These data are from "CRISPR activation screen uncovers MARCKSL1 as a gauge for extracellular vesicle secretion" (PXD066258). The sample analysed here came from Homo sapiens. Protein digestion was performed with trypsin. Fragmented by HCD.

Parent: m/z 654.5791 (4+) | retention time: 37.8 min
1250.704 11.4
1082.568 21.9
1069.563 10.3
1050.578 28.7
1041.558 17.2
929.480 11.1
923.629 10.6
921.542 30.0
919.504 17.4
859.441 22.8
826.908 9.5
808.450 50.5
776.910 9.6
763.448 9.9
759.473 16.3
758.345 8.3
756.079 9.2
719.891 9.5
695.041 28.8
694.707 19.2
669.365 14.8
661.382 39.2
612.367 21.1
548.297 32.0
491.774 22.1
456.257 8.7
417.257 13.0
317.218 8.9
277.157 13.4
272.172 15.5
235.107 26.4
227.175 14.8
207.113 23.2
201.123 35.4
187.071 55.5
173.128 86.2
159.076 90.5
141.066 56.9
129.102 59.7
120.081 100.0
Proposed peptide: GETFSHVFGTNTSSLELFLMNRK (high, 99%)
Modifications: none
Chemical formula: C116H179N31O36S
Monoisotopic mass: 2614.2850 Da
Cleavages seen: 12 of 22
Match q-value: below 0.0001
Protein: DNA polymerase alpha catalytic subunit (POLA1, P09884)
Precursor neutral mass: 2614.287 Da
Order taken from the database: G1-E2, T3-V7, F8-T10, S14-L15, N21-K23
Assignments: 417.257 y3; 548.297 y4; 661.382 y5; 808.450 y6; 921.542 y7; 1050.578 y8; 1250.704 y10; 669.365 y11^2; 719.891 y12^2; 776.910 y13^2; 929.480 y16^2; 187.071 b2; 758.345 b7; 129.102 y1-H2O; 159.076 a2; 173.128 internal-SL-CO; 201.123 internal-SL; 207.113 internal-FS-CO; 235.107 internal-FS; 120.081 imm F